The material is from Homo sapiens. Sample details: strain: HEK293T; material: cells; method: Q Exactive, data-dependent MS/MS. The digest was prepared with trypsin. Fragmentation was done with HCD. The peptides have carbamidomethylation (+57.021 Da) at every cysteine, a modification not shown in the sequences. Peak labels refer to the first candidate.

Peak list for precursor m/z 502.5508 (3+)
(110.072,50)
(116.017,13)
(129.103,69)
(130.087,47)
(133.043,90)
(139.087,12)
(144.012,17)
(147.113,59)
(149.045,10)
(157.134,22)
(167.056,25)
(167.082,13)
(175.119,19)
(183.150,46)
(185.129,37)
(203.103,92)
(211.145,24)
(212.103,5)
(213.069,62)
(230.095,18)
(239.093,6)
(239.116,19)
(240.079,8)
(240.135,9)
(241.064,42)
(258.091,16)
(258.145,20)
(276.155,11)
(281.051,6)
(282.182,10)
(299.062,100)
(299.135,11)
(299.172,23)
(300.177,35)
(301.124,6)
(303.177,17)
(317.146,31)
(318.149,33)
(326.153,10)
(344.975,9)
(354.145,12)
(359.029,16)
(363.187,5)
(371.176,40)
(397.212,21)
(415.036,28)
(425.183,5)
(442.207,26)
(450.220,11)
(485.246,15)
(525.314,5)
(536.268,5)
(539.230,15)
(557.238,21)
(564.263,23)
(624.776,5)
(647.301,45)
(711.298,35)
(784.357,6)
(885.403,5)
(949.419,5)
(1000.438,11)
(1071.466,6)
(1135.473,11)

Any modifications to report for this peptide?
Yes. Modification entry: oxidation on M8.

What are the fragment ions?
147.113: y1 +K; 276.155: y2 +E; 363.187: y3 +S; 450.220: y4 +S; 564.263: y5 +N; 711.298: y6 +M(ox); 1135.473: y10; 624.776: y11++ +L; 258.091: b2 +CP; 371.176: b3 +L; 442.207: b4 +A; 557.238: b5 +D; 129.103: y1-H2O; 130.087: y1-NH3; 258.145: y2-H2O; 647.301: y6-CH4SO; 784.357: y7-CH4SO; 885.403: y8-CH4SO; 1000.438: y9-CH4SO; 1071.466: y10-CH4SO; 240.079: b2-H2O; 539.230: b5-H2O; 133.043: a1; 230.095: a2; 282.182: int. PLA; 397.212: int. PLAD; 110.072: immonium H

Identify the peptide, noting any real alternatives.
1) CPLADTHM(ox)NSSEK (confidence 99%)

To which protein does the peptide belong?
Leucine-rich repeat-containing protein 42 (LRRC42, Q9Y546), residues 350 to 362.

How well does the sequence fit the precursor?
Against the calculated m/z of 502.5502, the error is +1.3 ppm.

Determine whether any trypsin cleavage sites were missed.
No, none.

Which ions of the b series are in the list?
b2, b3, b4 and b5.